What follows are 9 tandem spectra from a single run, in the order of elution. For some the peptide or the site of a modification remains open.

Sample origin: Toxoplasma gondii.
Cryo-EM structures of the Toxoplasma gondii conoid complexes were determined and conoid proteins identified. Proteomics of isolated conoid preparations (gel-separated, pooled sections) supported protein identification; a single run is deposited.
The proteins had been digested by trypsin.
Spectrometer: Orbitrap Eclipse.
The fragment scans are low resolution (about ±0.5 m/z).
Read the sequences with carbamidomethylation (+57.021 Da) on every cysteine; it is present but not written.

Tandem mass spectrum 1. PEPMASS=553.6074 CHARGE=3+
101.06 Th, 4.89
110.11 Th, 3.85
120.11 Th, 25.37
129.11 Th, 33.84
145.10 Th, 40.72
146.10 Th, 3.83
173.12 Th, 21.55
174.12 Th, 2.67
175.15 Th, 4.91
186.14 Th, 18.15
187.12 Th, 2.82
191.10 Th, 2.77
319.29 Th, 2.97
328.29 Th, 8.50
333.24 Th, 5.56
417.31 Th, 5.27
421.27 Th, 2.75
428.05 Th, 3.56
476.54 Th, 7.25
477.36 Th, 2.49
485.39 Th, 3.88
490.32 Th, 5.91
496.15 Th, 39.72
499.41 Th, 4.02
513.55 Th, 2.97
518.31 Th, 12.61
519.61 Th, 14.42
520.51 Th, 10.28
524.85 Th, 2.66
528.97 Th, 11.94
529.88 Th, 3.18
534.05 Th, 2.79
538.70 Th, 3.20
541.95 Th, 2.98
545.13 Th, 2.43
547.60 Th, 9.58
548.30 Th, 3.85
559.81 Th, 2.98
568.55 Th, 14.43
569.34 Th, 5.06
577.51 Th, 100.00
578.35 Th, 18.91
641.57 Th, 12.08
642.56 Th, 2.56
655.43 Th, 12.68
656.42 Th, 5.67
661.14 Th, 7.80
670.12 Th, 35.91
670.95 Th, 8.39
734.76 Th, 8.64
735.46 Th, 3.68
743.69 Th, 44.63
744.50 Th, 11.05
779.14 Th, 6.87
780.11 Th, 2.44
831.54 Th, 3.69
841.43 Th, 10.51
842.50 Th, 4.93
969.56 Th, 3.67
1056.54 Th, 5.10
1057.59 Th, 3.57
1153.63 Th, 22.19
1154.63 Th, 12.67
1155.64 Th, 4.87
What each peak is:
y1: 175.15
y3: 417.31
y4: 518.31
y5: 655.43
y5(2+): 328.29
y7: 841.43
y7(2+): 421.27
y8: 969.56
y8(2+): 485.39
y9: 1056.54
y9(2+): 528.97
y10: 1153.63
y10(2+): 577.51
y11(2+): 641.57
y12(2+): 670.12
y13(2+): 743.69
y13(3+): 496.15
y14(2+): 779.14
b2: 173.12
a2: 145.10
y14(3+) or y9-H2O(2+): 519.61
prec-H2O(3+): 547.60
immonium H: 110.11
immonium F: 120.11
y5 M+1: 656.42
y7 M+1: 842.50
y9 M+1: 1057.59
y10 M+1: 1154.63
Proposed peptide: TAFGKPSQGEHTNQR picked at isotope +1, 0.99
Bond coverage: 12 of 14
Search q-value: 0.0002
Organism: Toxoplasma gondii

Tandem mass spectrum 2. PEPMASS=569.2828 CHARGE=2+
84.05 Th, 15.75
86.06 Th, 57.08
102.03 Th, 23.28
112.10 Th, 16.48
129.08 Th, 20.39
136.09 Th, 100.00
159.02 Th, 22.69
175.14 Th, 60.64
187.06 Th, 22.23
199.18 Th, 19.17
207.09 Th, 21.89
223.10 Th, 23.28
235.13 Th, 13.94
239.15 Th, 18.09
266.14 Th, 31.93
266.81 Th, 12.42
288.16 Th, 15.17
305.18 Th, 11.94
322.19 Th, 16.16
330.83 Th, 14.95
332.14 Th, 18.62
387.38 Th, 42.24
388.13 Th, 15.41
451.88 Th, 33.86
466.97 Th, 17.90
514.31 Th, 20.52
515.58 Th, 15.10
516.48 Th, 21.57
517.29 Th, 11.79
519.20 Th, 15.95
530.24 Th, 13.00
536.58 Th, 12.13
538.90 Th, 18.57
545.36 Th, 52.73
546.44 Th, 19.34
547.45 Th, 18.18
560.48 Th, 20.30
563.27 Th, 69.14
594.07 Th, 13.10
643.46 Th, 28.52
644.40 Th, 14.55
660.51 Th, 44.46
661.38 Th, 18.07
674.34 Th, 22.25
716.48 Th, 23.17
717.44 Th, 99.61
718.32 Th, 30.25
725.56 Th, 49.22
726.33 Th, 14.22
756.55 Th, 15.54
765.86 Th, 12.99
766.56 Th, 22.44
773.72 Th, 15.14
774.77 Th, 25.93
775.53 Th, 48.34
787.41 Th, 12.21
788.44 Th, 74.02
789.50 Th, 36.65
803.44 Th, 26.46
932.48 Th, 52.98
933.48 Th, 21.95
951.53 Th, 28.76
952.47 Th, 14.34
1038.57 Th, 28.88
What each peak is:
y1: 175.14
y2: 288.16
y4: 545.36
y5: 660.51
y5(2+): 330.83
y6: 717.44
y7: 788.44
y8: 951.53
y9: 1038.57
b2: 187.06
b3-H2O: 332.14
a3: 322.19
prec-H2O(2+): 560.48
immonium L/I: 86.06
immonium Y: 136.09
y4 M+1: 546.44
y5 M+1: 661.38
y6 M+1: 718.32
y7 M+1: 789.50
y8 M+1: 952.47
Proposed peptide: VSYAGN(deam)QEIR, 0.85; VSYAGNQ(deam)EIR, 0.10
These differ only in where the modification sits.
Mass error: +4.3 ppm
Bond coverage: 8 of 9
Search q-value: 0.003
Organism: Toxoplasma gondii

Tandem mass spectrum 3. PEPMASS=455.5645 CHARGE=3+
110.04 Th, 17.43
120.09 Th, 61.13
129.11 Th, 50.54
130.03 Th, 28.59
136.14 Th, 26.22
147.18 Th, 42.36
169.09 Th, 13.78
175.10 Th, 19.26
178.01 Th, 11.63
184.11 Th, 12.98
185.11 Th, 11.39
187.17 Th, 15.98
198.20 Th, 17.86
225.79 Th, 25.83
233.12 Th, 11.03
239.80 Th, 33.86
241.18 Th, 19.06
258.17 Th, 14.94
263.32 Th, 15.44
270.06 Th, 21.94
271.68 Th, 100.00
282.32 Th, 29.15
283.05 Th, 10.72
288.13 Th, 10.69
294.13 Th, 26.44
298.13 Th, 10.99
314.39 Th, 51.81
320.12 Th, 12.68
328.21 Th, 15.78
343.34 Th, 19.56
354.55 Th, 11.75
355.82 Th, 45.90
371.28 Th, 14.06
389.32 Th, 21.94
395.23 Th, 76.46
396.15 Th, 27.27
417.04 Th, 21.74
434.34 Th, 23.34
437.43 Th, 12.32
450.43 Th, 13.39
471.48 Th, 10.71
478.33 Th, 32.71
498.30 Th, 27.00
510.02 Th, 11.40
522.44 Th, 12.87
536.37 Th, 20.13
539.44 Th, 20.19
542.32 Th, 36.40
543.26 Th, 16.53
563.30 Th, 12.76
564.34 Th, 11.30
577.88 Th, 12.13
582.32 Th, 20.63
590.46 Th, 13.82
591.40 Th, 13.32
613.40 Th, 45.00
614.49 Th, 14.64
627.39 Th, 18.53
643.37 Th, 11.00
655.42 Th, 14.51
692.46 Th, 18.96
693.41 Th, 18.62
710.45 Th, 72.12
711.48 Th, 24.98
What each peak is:
y1: 147.18
y4: 498.30
y5: 613.40
y6: 710.45
y6(2+): 355.82
b2: 258.17
b3: 395.23
b3(2+): 198.20
b4: 542.32
b4(2+): 271.68
b5: 655.42
b5(2+): 328.21
b7(2+): 434.34
b9(2+): 536.37
b2-NH3: 241.18
immonium H: 110.04
immonium F: 120.09
b3 M+1: 396.15
b4 M+1: 543.26
y5 M+1: 614.49
y6 M+1: 711.48
Proposed peptide: TRHM(ox)LPN(deam)GFFK, 0.98
Mass error: +0.7 ppm
Bond coverage: 8 of 10
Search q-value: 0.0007
Organism: Toxoplasma gondii

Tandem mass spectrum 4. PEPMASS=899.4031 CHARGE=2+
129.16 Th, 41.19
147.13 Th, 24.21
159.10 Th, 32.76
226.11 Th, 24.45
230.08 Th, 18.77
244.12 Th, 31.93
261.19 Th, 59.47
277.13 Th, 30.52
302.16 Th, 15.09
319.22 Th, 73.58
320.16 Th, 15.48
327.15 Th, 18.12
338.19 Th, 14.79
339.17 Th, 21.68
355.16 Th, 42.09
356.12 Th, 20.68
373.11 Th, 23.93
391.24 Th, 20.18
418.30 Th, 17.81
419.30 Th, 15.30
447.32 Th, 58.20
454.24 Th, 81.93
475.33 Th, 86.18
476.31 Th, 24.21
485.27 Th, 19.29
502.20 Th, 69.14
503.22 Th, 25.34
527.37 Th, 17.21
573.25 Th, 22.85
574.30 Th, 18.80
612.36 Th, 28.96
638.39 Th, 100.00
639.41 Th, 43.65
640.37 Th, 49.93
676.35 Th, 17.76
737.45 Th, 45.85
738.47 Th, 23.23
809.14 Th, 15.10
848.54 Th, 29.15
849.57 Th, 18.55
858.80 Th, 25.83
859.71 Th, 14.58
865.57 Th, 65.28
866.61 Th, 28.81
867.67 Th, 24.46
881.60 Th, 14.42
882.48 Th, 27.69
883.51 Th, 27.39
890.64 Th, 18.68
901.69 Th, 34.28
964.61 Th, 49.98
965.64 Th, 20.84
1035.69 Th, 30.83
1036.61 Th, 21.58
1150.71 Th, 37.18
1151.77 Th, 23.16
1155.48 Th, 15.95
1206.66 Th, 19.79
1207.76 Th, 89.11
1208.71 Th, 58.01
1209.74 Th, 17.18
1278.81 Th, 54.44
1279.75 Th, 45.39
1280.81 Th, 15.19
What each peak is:
y1: 147.13
y3: 319.22
y4: 418.30
y5: 475.33
y6: 638.39
y7: 737.45
y8: 865.57
y9: 964.61
y10: 1035.69
y11: 1150.71
y12: 1207.76
y13: 1278.81
b2: 244.12
b3: 373.11
y1-H2O: 129.16
y3-NH3: 302.16
y8-NH3: 848.54
b2-H2O: 226.11
b3-H2O: 355.16
b4-H2O: 502.20
b5-H2O: 573.25
prec-H2O(2+): 890.64
y5 M+1: 476.31
y6 M+1: 639.41
y7 M+1: 738.47
y8-NH3 M+1: 849.57
y8 M+1: 866.61
y9 M+1: 965.64
y10 M+1: 1036.61
y11 M+1: 1151.77
y12 M+1: 1208.71
y13 M+1: 1279.75
Proposed peptide: ENEM(ox)AGN(deam)AVQVYGVGDK, 0.85; ENEM(ox)AGNAVQ(deam)VYGVGDK, 0.05
These differ only in where the modification sits.
Mass error: +1.6 ppm
Bond coverage: 14 of 16
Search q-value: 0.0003
Organism: Toxoplasma gondii

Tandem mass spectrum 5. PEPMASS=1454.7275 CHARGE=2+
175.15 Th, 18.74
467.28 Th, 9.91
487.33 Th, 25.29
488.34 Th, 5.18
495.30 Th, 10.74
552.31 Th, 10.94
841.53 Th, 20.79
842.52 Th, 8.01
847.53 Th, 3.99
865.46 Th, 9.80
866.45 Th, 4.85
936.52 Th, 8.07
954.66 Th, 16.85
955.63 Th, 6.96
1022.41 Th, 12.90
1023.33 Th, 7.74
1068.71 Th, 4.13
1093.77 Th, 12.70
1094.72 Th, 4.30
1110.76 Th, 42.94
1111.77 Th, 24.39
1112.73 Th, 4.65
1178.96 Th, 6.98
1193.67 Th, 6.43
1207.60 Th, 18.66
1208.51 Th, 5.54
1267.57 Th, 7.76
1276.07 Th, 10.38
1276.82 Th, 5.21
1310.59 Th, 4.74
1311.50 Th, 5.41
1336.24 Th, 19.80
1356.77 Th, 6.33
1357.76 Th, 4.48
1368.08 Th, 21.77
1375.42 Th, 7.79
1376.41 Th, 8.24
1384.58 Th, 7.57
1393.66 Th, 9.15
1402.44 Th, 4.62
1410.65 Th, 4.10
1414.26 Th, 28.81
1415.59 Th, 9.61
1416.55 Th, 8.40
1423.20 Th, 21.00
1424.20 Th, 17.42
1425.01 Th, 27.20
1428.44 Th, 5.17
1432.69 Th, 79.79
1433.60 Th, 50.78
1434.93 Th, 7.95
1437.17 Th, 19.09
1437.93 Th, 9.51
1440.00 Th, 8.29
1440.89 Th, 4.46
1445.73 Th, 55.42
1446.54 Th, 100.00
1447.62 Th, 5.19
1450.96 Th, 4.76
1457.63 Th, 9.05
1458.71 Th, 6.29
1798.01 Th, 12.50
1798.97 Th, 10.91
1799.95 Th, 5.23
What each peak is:
y1: 175.15
y4: 487.33
y7: 841.53
y8: 954.66
y9: 1110.76
y12: 1450.96
y18(2+): 1022.41
y23(2+): 1276.07
y25(2+): 1375.42
b5: 495.30
b6: 552.31
b9: 865.46
b10: 936.52
b13: 1193.67
b14: 1356.77
b15: 1457.63
b18: 1798.01
b25(2+): 1310.59
y9-NH3: 1093.77
b9-H2O: 847.53
a5: 467.28
y22(2+) or y10-H2O: 1207.60
y4 M+1: 488.34
y7 M+1: 842.52
b9 M+1: 866.45
y8 M+1: 955.63
y9-NH3 M+1: 1094.72
y9 M+1: 1111.77
b14 M+1: 1357.76
b15 M+1: 1458.71
b18 M+1: 1798.97
Proposed peptide: TGAQHGPSEASGLYTPQDRLPQEAQIR picked at isotope +1, 0.98
Bond coverage: 15 of 26
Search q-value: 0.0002
Organism: Toxoplasma gondii

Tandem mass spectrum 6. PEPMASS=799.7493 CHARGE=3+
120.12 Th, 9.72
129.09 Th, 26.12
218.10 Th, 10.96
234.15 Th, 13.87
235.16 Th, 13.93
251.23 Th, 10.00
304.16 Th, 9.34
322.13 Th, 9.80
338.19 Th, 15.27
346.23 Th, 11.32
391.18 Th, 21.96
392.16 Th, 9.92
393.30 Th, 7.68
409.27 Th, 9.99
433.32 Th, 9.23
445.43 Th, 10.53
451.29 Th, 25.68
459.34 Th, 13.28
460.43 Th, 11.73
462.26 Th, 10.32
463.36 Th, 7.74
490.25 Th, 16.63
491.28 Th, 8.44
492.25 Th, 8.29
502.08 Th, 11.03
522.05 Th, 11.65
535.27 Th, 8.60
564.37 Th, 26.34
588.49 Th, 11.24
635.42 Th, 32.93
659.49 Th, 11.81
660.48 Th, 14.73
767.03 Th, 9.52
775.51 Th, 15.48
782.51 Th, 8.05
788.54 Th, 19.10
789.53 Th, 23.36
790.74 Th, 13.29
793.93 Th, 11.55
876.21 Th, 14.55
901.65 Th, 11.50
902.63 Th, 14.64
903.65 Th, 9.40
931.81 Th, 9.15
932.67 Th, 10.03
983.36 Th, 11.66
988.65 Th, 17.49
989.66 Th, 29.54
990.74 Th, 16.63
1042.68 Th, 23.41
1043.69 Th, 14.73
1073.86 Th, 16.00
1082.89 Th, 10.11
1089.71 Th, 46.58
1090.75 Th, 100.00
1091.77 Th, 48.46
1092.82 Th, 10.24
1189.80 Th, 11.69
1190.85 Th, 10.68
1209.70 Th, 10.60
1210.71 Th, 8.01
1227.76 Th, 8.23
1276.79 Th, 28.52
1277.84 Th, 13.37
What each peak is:
y2: 234.15
y7: 775.51
y10: 1042.68
y10(2+): 522.05
y11(3+): 391.18
y16(2+): 876.21
y17(2+): 932.67
y18(2+): 983.36
y21(3+): 767.03
b3: 304.16
b4: 433.32
b11: 1227.76
b20(2+): 1082.89
y6-H2O: 660.48
b11-H2O: 1209.70
b20-H2O(2+): 1073.86
a2 or y1-H2O: 129.09
prec-H2O(3+): 793.93
immonium F: 120.12
y10 M+1: 1043.69
b11-H2O M+1: 1210.71
Proposed peptide: VGFETIHENSIKPVAPLSEN(deam)SK, 0.45; other, 0.55

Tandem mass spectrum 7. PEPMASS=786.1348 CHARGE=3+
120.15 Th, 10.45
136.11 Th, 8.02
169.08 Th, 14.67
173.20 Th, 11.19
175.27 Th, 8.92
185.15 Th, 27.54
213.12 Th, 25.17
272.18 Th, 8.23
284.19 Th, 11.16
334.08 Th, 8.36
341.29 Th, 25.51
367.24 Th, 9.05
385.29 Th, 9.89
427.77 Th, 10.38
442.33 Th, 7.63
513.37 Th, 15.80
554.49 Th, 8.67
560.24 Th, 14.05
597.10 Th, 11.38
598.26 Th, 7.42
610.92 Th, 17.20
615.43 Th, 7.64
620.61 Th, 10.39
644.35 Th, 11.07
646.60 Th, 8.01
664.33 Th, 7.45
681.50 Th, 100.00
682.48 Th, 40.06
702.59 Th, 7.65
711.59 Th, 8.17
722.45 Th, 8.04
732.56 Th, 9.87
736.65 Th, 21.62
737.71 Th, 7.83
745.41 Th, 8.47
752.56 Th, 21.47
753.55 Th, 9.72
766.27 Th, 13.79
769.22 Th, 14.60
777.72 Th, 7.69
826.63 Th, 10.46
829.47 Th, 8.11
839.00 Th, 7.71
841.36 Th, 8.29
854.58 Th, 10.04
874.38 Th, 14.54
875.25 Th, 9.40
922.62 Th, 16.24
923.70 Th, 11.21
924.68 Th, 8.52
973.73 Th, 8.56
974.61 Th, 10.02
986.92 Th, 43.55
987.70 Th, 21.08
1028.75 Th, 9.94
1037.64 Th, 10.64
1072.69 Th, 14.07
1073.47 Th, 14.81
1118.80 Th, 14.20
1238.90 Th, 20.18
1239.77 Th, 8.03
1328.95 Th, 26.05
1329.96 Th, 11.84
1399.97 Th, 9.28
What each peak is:
y1: 175.27
y4: 442.33
y5: 513.37
y7: 681.50
y7(2+): 341.29
y8: 752.56
y10: 922.62
y12: 1118.80
y12(2+): 560.24
y14: 1328.95
y15: 1399.97
y16(2+): 769.22
y18(2+): 874.38
y20(2+): 986.92
y22(2+): 1072.69
b4: 385.29
b10: 1028.75
b12: 1238.90
y7-NH3: 664.33
b4-H2O: 367.24
b12-H2O(2+): 610.92
y7 M+1: 682.48
y8 M+1: 753.55
y10 M+1: 923.70
b12 M+1: 1239.77
y14 M+1: 1329.96
Proposed peptide: VLATPQPLHAPLPVGLAPAAAPVR, 0.99
Mass error: +1.5 ppm
Bond coverage: 13 of 23
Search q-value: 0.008
Organism: Toxoplasma gondii

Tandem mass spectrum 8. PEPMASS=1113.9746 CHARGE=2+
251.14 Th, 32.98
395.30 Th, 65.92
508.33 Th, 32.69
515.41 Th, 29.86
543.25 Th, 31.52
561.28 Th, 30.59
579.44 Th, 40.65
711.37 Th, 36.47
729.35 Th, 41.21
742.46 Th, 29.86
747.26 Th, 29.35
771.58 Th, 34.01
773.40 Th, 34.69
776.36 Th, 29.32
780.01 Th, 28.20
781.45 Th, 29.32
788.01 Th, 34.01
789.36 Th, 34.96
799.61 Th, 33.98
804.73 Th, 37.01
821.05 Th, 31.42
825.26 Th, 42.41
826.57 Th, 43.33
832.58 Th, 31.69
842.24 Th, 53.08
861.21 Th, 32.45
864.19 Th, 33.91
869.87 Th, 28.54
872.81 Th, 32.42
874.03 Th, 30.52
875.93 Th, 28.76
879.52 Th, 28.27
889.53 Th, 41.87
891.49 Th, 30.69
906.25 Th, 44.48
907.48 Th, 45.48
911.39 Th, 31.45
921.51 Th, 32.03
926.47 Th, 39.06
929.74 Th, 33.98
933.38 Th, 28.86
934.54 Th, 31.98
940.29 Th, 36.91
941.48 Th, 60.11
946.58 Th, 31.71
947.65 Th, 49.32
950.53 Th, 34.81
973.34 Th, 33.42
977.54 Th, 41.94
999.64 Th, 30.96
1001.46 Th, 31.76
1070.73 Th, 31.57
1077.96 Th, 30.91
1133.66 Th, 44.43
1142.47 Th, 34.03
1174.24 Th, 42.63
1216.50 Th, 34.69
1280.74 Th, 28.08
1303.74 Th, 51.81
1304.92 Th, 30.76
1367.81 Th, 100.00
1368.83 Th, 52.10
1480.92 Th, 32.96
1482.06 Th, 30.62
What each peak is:
y3: 395.30
y4: 508.33
y5: 579.44
y6: 742.46
y7: 889.53
y9: 1133.66
y10: 1280.74
y11: 1367.81
y12: 1480.92
y15(2+): 891.49
y17(2+): 977.54
b6: 561.28
b8: 747.26
b6-H2O: 543.25
b8-H2O: 729.35
y11 M+1: 1368.83
y12 M+1: 1482.06
Proposed peptide: ADSN(deam)GDGEISFEDFYAIM(ox)TK, 0.90
Mass error: +1.6 ppm
Bond coverage: 12 of 19
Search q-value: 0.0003
Organism: Toxoplasma gondii

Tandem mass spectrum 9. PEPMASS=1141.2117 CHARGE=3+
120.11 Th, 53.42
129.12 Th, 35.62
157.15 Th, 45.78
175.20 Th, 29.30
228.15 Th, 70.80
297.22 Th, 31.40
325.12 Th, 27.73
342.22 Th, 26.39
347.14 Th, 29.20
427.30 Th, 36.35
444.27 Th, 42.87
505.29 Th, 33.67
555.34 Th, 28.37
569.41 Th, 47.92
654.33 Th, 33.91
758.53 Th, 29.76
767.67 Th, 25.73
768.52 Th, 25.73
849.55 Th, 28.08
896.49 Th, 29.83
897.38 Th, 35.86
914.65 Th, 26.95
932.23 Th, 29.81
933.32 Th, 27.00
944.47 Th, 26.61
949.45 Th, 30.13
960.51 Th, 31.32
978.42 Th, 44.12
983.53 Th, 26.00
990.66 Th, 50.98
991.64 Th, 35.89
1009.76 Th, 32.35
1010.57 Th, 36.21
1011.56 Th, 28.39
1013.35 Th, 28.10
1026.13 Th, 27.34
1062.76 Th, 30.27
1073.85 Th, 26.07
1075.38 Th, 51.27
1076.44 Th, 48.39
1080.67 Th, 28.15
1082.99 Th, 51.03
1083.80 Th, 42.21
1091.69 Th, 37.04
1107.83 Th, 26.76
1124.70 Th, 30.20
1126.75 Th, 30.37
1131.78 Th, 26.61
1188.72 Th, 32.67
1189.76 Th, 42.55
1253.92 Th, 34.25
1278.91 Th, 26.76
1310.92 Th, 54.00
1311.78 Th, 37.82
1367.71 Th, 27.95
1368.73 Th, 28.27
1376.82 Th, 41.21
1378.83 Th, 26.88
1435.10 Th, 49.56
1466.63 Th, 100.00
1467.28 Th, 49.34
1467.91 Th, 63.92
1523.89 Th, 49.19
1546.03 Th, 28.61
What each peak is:
y1: 175.20
y4: 569.41
y7: 960.51
y8: 1075.38
y9: 1188.72
y16(2+): 1009.76
y17(2+): 1082.99
y21(2+): 1310.92
y24(2+): 1466.63
b2: 157.15
b3: 228.15
b24(2+): 1368.73
b17-H2O(2+): 914.65
b20-H2O(2+): 1107.83
a2: 129.12
a4: 347.14
immonium F: 120.11
Proposed peptide: GVAFNPTLDQVLFSNLEEEKIDYLDM(ox)SCR picked at isotope +2, 0.65; GVAFNPTLDQVLFSN(deam)LEEEKIDYLDM(ox)SCR picked at isotope +1, 0.20; other, 0.15
Either deamidation, or the instrument picked a heavier isotope.
Organism: Toxoplasma gondii